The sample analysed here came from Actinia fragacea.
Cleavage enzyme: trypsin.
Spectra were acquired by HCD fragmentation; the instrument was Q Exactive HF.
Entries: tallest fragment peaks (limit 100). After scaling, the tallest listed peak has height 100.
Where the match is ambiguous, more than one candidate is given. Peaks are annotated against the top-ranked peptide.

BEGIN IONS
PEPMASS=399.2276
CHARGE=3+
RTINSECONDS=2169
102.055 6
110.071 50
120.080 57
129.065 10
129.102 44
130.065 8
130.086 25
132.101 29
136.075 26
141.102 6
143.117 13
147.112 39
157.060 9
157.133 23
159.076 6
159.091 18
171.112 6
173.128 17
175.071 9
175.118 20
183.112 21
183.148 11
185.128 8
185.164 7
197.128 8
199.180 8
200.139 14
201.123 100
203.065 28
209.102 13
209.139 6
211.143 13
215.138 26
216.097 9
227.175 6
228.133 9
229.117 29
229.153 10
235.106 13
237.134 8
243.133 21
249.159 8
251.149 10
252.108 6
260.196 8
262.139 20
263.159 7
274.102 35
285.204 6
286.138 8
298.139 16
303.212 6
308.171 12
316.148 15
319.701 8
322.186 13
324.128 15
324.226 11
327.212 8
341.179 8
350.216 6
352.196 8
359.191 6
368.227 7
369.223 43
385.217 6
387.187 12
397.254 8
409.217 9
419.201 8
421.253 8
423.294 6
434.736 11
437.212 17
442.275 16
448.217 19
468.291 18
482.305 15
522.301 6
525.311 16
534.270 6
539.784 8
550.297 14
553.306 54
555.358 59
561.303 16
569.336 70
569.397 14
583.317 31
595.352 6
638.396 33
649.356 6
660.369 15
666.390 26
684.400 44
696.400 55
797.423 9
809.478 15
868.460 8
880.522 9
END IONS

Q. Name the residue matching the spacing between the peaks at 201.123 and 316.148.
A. The gap is 115.025, which matches aspartate (D), residue mass 115.027.

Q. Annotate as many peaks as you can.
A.
110.071 → Imm-H
129.102 → y1-H2O
130.086 → y1-NH3
147.112 → y1
173.128 → a2
183.112 → b2-H2O
201.123 → b2
260.196 → y2
274.102 → internal SDA
298.139 → b3-H2O
316.148 → b3
322.186 → internal AHL
324.128 → internal DAH
359.191 → a4
387.187 → b4
397.254 → y3
437.212 → internal LDAH
468.291 → y4
583.317 → y5
696.400 → y6
809.478 → y7
880.522 → y8

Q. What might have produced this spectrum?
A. ISDAILDAHLK
Conf.: 0.99